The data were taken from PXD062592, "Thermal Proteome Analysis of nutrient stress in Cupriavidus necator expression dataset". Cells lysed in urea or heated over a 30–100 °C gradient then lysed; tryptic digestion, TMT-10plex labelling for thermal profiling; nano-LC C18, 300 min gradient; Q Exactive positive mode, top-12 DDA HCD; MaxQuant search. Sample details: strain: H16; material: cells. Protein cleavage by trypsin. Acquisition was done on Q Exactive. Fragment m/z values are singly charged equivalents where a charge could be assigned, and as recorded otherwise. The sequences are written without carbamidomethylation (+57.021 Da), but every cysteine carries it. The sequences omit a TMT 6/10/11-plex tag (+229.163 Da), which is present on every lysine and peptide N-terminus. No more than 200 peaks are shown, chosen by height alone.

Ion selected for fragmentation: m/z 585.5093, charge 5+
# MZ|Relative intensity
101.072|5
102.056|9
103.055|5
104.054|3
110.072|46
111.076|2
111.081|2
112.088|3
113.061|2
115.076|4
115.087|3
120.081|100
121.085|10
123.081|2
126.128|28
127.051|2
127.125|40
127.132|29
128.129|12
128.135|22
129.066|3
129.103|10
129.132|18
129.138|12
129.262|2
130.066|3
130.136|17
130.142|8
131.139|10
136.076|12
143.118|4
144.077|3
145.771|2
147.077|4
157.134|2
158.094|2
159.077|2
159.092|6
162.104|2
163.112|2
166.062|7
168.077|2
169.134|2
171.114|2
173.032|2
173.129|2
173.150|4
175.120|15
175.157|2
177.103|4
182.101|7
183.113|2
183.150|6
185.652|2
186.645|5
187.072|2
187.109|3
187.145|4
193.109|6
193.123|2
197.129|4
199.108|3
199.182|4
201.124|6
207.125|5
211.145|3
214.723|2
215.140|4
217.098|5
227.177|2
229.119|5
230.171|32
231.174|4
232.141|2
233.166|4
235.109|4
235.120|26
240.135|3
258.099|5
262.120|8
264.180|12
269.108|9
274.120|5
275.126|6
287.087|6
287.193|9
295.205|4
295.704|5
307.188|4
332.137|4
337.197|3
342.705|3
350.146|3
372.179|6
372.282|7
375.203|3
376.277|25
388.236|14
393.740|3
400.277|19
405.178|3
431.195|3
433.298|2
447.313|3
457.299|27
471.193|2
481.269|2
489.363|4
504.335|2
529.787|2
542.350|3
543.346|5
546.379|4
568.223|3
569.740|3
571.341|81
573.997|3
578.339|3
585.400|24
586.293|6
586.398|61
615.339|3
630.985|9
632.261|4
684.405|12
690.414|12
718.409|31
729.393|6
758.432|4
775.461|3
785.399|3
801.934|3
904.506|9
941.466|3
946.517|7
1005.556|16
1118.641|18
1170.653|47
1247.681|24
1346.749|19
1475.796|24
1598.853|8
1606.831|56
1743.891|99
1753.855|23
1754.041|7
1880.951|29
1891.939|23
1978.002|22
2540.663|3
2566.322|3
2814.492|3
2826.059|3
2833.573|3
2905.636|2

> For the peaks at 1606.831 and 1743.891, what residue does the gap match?
It works out to 137.060, which fits histidine (H) (residue mass 137.059).

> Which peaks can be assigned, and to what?
102.056 is imm. E | 104.054 is imm. M | 110.072 is imm. H | 111.076 is imm. H+i | 112.088 is imm. R-NH3 | 120.081 is imm. F | 121.085 is imm. F+i | 126.128 is reporter ion | 127.125 is reporter ion | 127.132 is reporter ion | 128.129 is reporter ion | 128.135 is reporter ion | 129.132 is reporter ion | 129.138 is reporter ion | 130.136 is reporter ion | 130.142 is reporter ion | 131.139 is reporter ion | 143.118 is int. IG-CO | 158.094 is y1-NH3 | 159.077 is int. EG-CO | 171.114 is int. IG | 175.120 is y1 | 187.072 is int. EG | 187.145 is int. LT-CO | 197.129 is int. LT-H2O | 201.124 is int. LD-CO | 207.125 is int. PH-CO | 215.140 is int. LT | 229.119 is int. LD | 230.171 is whole tag | 231.174 is whole tag+i | 235.120 is int. PH | 262.120 is int. NF | 269.108 is int. HM | 275.126 is int. HH | 287.193 is b1 | 295.205 is y3²⁺ | 350.146 is int. DPH | 372.179 is int. PHH | 372.282 is a2 | 375.203 is int. NFL | 388.236 is y5²⁺ | 400.277 is b2 | 457.299 is b3 | 543.346 is a4 | 571.341 is b4 | 615.339 is y9-H2O²⁺ | 632.261 is int. PHHME | 690.414 is a5 | 718.409 is b5 | 729.393 is y11-H2O²⁺ | 758.432 is y5-NH3 | 775.461 is y5 | 904.506 is y6 | 946.517 is b7 | 1005.556 is y7 | 1118.641 is y8 | 1247.681 is y9 | 1346.749 is y10 | 1475.796 is y11 | 1606.831 is y12 | 1743.891 is y13 | 1880.951 is y14 | 1978.002 is y15

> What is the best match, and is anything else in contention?
GIGNFLDPHHMEVELTEGEGKR [firm, 99%]

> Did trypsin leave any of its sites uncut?
missed=1; after K21.